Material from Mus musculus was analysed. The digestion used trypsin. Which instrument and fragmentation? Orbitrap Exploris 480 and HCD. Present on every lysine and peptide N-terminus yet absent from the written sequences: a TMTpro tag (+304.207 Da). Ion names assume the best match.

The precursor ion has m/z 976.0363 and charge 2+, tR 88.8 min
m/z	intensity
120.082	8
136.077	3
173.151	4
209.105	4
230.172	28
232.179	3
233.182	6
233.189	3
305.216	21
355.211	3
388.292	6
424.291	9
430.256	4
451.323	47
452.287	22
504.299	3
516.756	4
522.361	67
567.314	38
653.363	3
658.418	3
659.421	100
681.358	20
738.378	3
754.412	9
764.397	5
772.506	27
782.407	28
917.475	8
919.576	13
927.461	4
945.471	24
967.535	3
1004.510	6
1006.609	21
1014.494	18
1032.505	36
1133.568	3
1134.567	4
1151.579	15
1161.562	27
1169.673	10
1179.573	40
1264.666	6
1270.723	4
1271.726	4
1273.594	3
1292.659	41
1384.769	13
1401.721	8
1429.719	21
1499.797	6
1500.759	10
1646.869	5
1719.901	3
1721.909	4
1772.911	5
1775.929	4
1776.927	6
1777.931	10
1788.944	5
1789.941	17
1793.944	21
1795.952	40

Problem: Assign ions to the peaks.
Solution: F immonium (120.082), Y immonium (136.077), internal-HA (209.105), whole tag (305.216), a1 (424.291), y1 (451.323), b1 (452.287), y2 (522.361), b2 (567.314), a3 (653.363), y3 (659.421), b3 (681.358), a4 (754.412), b4-H2O (764.397), y4 (772.506), b4 (782.407), a5 (917.475), y5 (919.576), b5-H2O (927.461), b5 (945.471), prec-NH3++ (967.535), a6 (1004.510), y6 (1006.609), b6-H2O (1014.494), b6 (1032.505), a7 (1151.579), b7-H2O (1161.562), y7 (1169.673), b7 (1179.573), a8 (1264.666), y8 (1270.723), y8 isotope (1271.726), b8 (1292.659), y9 (1384.769), a9 (1401.721), b9 (1429.719), y10 (1499.797), b10 (1500.759)

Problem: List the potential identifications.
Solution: FDNTYSFIHAK
Est. probability: 0.99